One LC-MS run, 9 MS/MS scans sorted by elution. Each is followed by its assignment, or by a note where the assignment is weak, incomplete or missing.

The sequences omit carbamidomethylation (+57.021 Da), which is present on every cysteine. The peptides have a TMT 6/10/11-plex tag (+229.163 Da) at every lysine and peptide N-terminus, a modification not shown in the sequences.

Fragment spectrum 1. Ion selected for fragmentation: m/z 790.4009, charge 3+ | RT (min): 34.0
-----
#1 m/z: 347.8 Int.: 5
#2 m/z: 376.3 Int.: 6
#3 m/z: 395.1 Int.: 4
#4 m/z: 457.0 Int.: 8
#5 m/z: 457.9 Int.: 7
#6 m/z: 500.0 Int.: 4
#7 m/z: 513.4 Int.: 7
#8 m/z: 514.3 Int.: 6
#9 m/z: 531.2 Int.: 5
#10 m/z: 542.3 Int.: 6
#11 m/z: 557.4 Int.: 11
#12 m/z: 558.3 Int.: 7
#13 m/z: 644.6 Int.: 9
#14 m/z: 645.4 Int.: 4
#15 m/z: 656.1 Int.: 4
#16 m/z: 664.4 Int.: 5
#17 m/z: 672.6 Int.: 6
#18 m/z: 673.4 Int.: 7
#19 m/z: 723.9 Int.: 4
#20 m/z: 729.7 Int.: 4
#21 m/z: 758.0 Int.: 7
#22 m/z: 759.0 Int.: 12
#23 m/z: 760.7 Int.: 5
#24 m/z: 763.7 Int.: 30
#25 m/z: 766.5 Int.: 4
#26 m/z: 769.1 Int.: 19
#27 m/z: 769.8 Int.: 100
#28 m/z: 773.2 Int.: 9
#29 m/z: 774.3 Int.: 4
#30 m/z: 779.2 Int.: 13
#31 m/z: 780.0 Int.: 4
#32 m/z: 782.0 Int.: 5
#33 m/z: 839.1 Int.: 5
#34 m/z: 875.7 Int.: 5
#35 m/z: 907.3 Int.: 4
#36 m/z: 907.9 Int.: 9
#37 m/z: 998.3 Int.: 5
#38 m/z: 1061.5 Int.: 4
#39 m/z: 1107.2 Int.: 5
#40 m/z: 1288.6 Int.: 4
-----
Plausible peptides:
#1 VLDHAM(ox)IGPEGTDNCHK isolated at M+1 (possible)
#2 VLDHAM(ox)IGPEGTDN(deam)CHK (unlikely)
The extra dalton could be deamidation or an isotope peak.
Observed mass: 2368.181 Da (M+1 peak)
Labelled peaks (first sequence): b4(2+) (347.8), y1 (376.3), b6(2+) (457.0), b3 (557.4), y10(2+) (672.6), y3 (673.4)

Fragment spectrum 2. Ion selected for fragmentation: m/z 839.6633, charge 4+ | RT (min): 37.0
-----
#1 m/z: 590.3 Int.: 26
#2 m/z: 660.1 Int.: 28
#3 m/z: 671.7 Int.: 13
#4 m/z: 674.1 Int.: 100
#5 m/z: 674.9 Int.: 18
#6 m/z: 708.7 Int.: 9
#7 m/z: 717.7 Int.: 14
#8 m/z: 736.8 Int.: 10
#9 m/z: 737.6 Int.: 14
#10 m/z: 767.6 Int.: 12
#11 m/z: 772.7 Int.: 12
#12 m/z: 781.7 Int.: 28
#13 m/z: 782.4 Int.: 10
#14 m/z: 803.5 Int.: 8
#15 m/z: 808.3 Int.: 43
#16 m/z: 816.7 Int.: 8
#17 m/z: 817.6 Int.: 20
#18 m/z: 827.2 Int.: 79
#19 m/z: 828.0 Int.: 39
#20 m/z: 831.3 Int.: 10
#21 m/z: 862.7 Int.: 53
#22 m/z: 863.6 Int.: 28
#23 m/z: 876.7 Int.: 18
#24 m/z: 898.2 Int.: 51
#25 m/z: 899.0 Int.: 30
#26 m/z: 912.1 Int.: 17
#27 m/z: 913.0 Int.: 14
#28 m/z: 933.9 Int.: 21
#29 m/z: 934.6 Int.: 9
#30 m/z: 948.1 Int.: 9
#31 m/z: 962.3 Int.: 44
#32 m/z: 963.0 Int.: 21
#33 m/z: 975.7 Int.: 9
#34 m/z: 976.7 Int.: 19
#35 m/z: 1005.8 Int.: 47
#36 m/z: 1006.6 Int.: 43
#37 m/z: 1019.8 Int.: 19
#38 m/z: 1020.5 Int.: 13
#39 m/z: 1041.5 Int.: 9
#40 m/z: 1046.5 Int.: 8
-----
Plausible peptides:
#1 EACPNSSAS(fo)NASGAAAPTLPAHPSTLTHPQR (unlikely)
#2 EACPNSSASNAS(fo)GAAAPTLPAHPSTLTHPQR (unlikely)
#3 EACPNS(fo)SASNASGAAAPTLPAHPSTLTHPQR (unlikely)
#4 EACPNSS(fo)ASNASGAAAPTLPAHPSTLTHPQR (unlikely)
Too few site-determining ions to place the modification firmly.
Observed mass: 3354.624 Da
Labelled peaks (first sequence): b3 (590.3), y15(2+) (827.2), y16(2+) (862.7), y17(2+) (898.2), y18(2+) (933.9), y19(2+) (962.3), y20(2+) (1005.8), b8 (1046.5)

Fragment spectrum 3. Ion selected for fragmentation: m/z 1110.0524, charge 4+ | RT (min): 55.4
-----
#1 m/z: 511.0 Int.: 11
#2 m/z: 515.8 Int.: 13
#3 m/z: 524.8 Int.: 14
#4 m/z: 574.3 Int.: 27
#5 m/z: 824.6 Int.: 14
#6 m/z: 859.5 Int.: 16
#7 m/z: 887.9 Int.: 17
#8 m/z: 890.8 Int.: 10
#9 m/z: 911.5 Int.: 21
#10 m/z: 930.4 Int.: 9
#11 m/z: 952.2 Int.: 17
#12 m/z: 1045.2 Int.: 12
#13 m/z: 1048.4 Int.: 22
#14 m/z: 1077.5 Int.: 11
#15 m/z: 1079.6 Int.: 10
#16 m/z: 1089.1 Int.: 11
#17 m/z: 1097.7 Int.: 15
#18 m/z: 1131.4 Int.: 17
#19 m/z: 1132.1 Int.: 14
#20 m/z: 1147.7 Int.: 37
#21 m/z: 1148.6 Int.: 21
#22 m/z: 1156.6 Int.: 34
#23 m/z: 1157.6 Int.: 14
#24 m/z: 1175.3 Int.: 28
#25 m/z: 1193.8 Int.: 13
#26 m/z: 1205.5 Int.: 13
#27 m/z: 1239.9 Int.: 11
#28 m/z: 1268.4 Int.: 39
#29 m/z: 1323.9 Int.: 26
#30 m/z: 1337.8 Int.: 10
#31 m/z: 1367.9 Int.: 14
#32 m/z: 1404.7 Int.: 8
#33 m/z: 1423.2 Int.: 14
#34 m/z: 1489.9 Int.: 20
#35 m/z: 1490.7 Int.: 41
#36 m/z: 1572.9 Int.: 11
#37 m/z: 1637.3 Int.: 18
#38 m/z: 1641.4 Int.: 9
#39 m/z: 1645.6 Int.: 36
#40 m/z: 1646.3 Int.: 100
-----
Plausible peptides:
#1 VVAPVESHVPESN(deam)QAQGESPAANEGTTVQHPEAPQEEK (possible)
#2 VVAPVESHVPESNQ(deam)AQGESPAANEGTTVQHPEAPQEEK (unlikely)
#3 VVAPVESHVPESNQAQ(deam)GESPAANEGTTVQHPEAPQEEK (unlikely)
Too few site-determining ions to place the modification firmly.
Observed mass: 4436.180 Da
Labelled peaks (first sequence): b8(2+) (524.8), b9(2+) (574.3), b6 (824.6), y5 (859.5), b15(2+) (887.9), b7 (911.5), y6 (930.4), b16(2+) (952.2), b18(2+) (1045.2), b19-H2O(2+) (1079.6), y29(3+) (1097.7), y19(2+) (1131.4), b9 (1147.7), b9 13C (1148.6), y8 (1156.6), y8 13C (1157.6), y20(2+) (1175.3), b33(3+) (1193.8), y32(3+) (1205.5), y21(2+) (1239.9), y22(2+) (1268.4), y24(2+) (1367.9), y10-NH3 (1404.7), y25-NH3(2+) or y25-H2O(2+) (1423.2), b29(2+) (1572.9), b30(2+) (1641.4), y29(2+) (1645.6)

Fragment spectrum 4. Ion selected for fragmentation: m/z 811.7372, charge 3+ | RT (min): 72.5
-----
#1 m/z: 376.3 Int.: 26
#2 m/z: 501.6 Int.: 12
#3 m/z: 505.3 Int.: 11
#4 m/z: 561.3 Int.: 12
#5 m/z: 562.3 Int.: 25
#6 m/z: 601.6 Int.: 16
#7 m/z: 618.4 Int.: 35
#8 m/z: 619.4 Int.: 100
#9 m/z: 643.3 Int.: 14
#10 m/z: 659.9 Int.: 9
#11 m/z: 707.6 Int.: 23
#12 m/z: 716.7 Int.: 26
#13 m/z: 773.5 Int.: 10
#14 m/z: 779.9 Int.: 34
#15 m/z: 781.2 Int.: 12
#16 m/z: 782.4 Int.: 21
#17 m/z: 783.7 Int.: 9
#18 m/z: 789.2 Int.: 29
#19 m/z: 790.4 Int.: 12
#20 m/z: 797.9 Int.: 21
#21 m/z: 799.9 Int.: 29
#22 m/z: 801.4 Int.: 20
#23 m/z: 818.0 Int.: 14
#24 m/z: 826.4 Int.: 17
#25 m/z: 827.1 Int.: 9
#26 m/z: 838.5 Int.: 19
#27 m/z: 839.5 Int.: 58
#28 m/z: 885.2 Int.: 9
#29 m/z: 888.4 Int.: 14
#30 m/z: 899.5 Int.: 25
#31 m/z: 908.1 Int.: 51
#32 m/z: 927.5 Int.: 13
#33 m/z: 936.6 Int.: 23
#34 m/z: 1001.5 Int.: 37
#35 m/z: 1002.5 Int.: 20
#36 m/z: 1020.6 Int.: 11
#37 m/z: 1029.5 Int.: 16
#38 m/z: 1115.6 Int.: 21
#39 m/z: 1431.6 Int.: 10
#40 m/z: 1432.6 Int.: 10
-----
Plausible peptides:
#1 IGGDAGTSLNSNDYGYGGQ(deam)K (confident)
PTMs: deamidation on Q19; Formula: C98[13C]8H163N25[15N]2O38; Cleavages seen: 12 of 19; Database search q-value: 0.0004; Observed mass: 2432.190 Da; Stretches of unproven order: I1-A5, G6-T7, S11-D13
Labelled peaks: y1 (376.3), y2 (505.3), y3 (562.3), y4 (619.4), b5 (643.3), y10(2+) (659.9), b13(2+) or y11(2+) (716.7), y12(2+) or a7 (773.5), y5 (782.4), b14(2+) (797.9), b7 (801.4), b15(2+) (826.4), y6 (839.5), b8 (888.4), b16(2+) (908.1), b17-H2O(2+) (927.5), b17(2+) (936.6), b9 (1001.5), y7 (1002.5), b19-H2O(2+) (1020.6), b19(2+) (1029.5), b10 (1115.6), b13 (1431.6)

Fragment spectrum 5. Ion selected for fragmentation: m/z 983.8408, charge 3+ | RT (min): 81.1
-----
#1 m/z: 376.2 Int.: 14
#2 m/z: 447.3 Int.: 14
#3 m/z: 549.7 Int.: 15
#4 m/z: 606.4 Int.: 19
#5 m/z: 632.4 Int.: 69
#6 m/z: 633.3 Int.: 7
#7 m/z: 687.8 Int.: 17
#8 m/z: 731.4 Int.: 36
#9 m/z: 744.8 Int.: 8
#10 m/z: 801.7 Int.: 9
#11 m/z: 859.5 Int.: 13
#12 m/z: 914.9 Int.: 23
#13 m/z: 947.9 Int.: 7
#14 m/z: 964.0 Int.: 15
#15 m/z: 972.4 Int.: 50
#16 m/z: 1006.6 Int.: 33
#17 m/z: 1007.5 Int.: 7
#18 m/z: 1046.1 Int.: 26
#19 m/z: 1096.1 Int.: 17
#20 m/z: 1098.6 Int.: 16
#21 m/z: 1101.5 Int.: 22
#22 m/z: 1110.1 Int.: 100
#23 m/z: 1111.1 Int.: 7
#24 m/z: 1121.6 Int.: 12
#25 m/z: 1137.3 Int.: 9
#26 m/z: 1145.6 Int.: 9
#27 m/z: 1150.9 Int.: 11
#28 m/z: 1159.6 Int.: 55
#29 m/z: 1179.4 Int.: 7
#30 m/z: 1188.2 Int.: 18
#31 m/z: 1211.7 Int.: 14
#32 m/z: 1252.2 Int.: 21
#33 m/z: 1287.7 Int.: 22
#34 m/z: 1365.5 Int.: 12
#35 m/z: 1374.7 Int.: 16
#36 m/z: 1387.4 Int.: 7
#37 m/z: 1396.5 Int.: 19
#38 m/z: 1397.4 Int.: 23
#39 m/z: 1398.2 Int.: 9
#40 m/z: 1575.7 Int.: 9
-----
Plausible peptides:
#1 TSRPENAIIYNNN(-nh3)EDFQVGQAK (possible)
#2 TSRPENAIIYNN(-nh3)NEDFQVGQAK (unlikely)
Too few site-determining ions to place the modification firmly.
Observed mass: 2948.501 Da
Labelled peaks (first sequence): y1 (376.2), y2 (447.3), b8(2+) (549.7), b9(2+) (606.4), y4 (632.4), y4 13C (633.3), b10(2+) (687.8), y5 (731.4), b11(2+) (744.8), b12(2+) (801.7), y6 (859.5), b14(2+) (914.9), b15(2+) (972.4), y7 (1006.6), y7 13C (1007.5), b16(2+) (1046.1), b8 (1098.6), b17-NH3(2+) or b17-H2O(2+) (1101.5), b17(2+) (1110.1), y8 (1121.6), b18(2+) (1159.6), b19(2+) (1188.2), b9 (1211.7), b20(2+) (1252.2), b21(2+) (1287.7), b10 (1374.7), y12 (1575.7)

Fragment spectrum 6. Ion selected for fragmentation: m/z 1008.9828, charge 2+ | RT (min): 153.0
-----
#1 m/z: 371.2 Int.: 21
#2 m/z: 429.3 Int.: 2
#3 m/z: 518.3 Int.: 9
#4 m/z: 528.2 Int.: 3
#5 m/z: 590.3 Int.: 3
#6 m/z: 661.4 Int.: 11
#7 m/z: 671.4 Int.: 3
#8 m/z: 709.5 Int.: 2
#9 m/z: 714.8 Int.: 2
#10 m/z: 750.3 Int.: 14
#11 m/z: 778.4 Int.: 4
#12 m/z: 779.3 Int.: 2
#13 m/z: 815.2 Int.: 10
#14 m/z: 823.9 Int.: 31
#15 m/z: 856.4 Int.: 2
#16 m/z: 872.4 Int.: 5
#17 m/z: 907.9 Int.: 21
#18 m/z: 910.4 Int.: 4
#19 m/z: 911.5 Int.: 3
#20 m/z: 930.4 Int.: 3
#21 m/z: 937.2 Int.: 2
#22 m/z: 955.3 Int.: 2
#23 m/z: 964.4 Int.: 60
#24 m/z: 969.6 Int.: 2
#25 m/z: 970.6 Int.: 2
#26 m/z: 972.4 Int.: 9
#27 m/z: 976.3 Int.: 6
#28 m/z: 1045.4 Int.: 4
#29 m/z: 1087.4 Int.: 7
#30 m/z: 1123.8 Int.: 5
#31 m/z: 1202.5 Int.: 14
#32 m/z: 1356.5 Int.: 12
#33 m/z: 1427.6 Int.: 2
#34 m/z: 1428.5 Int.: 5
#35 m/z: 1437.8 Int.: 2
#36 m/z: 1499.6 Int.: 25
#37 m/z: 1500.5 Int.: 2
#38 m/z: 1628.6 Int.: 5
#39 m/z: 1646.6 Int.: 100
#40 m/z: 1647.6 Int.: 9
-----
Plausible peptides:
#1 SSAS(fo)APDVDDPEAFPALA (unlikely)
#2 S(fo)SASAPDVDDPEAFPALA (unlikely)
#3 SS(fo)ASAPDVDDPEAFPALA (unlikely)
Too few site-determining ions to place the modification firmly.
Observed mass: 2015.951 Da
Labelled peaks (first sequence): y4 (371.2), y5 (518.3), b4 (590.3), b5 (661.4), y8 (815.2), y9 (930.4), b8 (972.4), y10 (1045.4), b9 (1087.4), b10 (1202.5), y13 (1356.5), y14 (1427.6), b12 (1428.5), b13 (1499.6), b13 13C (1500.5), b14-H2O (1628.6), b14 (1646.6), b14 13C (1647.6)

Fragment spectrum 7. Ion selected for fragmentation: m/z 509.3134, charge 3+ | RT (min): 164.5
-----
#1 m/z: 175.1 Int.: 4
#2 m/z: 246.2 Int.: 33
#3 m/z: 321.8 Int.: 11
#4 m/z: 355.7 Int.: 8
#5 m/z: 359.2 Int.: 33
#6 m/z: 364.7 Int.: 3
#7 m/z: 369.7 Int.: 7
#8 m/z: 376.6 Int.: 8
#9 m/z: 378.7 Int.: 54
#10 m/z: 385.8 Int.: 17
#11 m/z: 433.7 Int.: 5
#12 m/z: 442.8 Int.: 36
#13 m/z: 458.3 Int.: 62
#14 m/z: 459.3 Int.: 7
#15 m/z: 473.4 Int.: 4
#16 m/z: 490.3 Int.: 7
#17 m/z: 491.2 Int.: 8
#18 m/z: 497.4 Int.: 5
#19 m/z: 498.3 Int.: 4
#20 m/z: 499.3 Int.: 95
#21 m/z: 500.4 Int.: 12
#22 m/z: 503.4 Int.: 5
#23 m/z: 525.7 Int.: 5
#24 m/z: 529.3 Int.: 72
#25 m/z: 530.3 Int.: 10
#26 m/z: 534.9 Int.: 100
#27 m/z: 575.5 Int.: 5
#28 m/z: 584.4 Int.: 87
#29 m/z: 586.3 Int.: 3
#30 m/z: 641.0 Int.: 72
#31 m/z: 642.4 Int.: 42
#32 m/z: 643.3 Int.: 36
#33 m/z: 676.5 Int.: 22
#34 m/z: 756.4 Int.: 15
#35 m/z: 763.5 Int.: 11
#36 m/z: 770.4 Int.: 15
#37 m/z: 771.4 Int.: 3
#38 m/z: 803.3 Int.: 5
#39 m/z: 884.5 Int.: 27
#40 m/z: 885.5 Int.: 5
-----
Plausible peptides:
#1 AGLN(deam)GLQLAVLAR (probable)
PTMs: deamidation on N4; Formula: C65[13C]4H121N18[15N]O19; Cleavages seen: 8 of 12; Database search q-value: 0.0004; Observed mass: 1524.918 Da; Stretches of unproven order: A1-N4, G5-L6
Labelled peaks: y1 (175.1), y2 (246.2), y6(2+) (321.8), y3 (359.2), b6-H2O(2+) (369.7), b6(2+) (378.7), y7(2+) (385.8), b7(2+) or y8(2+) (442.8), y4 (458.3), y4 13C (459.3), b8-H2O(2+) (490.3), b8(2+) (499.3), precursor-H2O(3+) (503.4), b9-H2O(2+) (525.7), y5 (529.3), y5 13C (530.3), b9(2+) (534.9), b10-H2O(2+) (575.5), b10(2+) (584.4), b4 (586.3), b11(2+) (641.0), y6 (642.4), b12(2+) (676.5), b6 (756.4), y7 (770.4), y7 13C (771.4), b7 (884.5), b7 13C (885.5)

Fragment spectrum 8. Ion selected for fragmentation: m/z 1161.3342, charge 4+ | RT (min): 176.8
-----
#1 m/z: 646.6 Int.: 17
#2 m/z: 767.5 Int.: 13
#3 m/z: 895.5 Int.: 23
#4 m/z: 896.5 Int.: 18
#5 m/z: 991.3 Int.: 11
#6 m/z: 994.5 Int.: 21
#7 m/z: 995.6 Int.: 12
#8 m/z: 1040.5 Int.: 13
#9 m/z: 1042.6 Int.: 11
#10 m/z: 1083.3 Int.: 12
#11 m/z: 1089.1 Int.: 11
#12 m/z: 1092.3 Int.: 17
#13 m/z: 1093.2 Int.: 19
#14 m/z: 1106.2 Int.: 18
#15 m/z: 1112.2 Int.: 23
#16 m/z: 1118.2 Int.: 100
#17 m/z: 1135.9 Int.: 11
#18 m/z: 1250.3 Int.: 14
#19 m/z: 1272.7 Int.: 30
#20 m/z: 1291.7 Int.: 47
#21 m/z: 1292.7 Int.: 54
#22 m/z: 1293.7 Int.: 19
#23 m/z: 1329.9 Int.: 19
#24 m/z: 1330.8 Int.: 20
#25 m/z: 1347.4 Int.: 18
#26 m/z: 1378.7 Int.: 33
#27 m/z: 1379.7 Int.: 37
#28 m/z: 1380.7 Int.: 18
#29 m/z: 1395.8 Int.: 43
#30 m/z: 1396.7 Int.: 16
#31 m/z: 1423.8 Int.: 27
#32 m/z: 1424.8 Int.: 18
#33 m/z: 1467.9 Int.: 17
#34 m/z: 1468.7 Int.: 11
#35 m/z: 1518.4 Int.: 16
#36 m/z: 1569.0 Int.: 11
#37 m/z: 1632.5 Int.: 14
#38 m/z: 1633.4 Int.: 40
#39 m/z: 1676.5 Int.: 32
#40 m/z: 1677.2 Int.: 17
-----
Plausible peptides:
#1 TAQALAQLAAQHSQSGSTTTSSWDMGSTTQSPSLVQYDLK isolated at M+1 (unlikely)
#2 TAQALAQLAAQHSQ(deam)SGSTTTSSWDMGSTTQSPSLVQYDLK (unlikely)
#3 TAQALAQLAAQ(deam)HSQSGSTTTSSWDMGSTTQSPSLVQYDLK (unlikely)
#4 TAQALAQ(deam)LAAQHSQSGSTTTSSWDMGSTTQSPSLVQYDLK (unlikely)
Observed mass: 4641.308 Da (M+1 peak)
Labelled peaks (first sequence): y9(2+) (646.6), y4 (767.5), y5 (895.5), b18(2+) (991.3), y6 (994.5), y6 13C (995.6), b20(2+) (1092.3), b21(2+) (1135.9), y9 (1291.7), b24(2+) (1329.9), y10 (1378.7), b26(2+) (1423.8), b30(2+) (1632.5)

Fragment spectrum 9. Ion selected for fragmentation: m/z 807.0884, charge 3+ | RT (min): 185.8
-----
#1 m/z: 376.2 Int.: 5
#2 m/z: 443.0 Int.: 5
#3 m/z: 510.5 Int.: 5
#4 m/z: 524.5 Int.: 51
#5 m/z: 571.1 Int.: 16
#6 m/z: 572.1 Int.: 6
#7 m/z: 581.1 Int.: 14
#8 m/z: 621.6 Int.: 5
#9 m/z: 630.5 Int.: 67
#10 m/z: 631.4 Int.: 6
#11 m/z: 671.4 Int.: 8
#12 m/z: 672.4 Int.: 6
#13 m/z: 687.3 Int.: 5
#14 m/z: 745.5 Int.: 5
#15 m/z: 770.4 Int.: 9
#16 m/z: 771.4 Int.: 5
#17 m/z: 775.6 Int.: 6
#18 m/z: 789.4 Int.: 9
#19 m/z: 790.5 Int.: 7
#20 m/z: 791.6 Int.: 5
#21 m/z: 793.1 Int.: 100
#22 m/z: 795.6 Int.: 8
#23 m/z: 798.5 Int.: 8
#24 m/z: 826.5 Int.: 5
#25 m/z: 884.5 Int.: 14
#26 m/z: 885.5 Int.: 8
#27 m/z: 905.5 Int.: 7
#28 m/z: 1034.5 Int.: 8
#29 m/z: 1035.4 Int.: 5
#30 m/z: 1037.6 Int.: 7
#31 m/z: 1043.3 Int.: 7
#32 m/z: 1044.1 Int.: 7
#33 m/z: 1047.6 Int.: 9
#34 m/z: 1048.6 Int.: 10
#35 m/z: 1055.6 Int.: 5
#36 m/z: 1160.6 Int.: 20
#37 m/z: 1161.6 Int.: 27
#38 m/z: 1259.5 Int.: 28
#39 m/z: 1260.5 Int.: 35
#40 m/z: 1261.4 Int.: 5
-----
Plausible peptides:
#1 TNLIVNYLPQNMT(fo)QDELR (unlikely)
Observed mass: 2418.243 Da
Labelled peaks: b7(2+) (524.5), y10(2+) (630.5), b4 (671.4), y11(2+) (687.3), b5 (770.4), y6 (789.4), b6 (884.5), b6 13C (885.5), y8 (1034.5), y8 13C (1035.4), b7 (1047.6), b8 (1160.6), y10 (1259.5)

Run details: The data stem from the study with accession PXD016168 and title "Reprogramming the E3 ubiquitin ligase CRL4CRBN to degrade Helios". This one is from Homo sapiens. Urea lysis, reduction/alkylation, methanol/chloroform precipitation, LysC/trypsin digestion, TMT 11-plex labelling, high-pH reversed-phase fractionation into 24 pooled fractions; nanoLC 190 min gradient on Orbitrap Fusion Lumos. Sample conditions: run type: fraction series; strain: Jurkat; material: cells; health: T-cell acute lymphoblastic leukemia cell line; time: 4 hours; tmt channels: vehicle (DMSO) x3, ALV1 1 µM, ALV2 1 µM; fraction: 4. Proteolysis was carried out with trypsin. The spectra come from Orbitrap Fusion Lumos, and fragmentation was by CID. Fragment masses are of low resolution, good to about 0.5 m/z.